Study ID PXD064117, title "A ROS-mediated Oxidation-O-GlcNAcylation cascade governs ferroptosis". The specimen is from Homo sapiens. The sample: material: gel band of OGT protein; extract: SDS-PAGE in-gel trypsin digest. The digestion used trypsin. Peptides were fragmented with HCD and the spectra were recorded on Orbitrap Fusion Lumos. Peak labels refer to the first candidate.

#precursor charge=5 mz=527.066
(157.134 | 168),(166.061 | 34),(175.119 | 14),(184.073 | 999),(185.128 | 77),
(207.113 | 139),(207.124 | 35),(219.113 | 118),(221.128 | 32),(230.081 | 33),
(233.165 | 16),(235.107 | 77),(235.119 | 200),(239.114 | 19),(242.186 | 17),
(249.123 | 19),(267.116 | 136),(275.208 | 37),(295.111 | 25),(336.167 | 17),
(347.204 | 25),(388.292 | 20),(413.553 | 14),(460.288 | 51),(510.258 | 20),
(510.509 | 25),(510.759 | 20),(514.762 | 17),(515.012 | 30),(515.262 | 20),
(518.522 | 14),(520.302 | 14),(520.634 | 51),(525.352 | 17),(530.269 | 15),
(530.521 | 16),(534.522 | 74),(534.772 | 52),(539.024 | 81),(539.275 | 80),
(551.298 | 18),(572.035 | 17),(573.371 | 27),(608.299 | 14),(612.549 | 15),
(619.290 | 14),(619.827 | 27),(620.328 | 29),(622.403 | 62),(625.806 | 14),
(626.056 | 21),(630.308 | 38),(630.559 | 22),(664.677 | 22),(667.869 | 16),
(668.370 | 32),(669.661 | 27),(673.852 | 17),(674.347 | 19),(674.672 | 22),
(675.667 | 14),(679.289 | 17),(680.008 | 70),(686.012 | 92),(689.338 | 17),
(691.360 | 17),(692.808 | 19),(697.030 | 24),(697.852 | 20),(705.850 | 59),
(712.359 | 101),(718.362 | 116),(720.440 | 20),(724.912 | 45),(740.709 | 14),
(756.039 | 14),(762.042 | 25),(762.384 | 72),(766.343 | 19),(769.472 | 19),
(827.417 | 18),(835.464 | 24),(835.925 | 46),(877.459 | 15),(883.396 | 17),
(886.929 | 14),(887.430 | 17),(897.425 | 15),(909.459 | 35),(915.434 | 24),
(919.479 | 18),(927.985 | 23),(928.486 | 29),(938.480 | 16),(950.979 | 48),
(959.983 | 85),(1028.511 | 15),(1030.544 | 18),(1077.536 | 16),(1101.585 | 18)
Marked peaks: y2+ (275.208) | y3+ (388.292) | y4+ (525.352) | y5+ (622.403) | y6+ (769.472) | y8+ (1030.544) | y9+ (1101.585) | y9++ (551.298) | y10++ (619.827) | y10+++ (413.553) | y12++ (705.850) | y14++ (835.925) | y15++ (909.459) | y16++ (959.983) | y17++ (1028.511) | y17+++ (686.012) | y18+++ (718.362) | y19+++ (762.042) | b2+ (185.128) | y12-CH4SO++ (673.852) | y14-NH3++ (827.417) | y15-CH4SO++ (877.459) | y16-CH4SO++ (927.985) | y16-H2O++ (950.979) | a2+ (157.134) | int. PHT (336.167) | y10++ iso1 (620.328) | y16-CH4SO++ iso1 (928.486)
Matches:
1. LAYMPHTFFIGDHANM(ox)FPHLKK (almost certain)
Calculated monoisotopic mass: 2630.2926 Da | Share of listed intensity explained: 25% | Backbone bonds with an ion: 16 of 21 | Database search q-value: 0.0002 | Protein match: UDP-N-acetylglucosamine--peptide N-acetylglucosaminyltransferase 110 kDa subunit (OGT, O15294) | Position in protein: 696-717 | Neutral mass: 2630.294 Da
Likely interfering peptide: KIEEIKDFLLTAR/3 at m/z 525.98, with y1+ (175.119) | b2+ (242.186) | y3+ (347.204) | y4+ (460.288) | y5+ (573.371) | y6+ (720.440) | y7+ (835.464)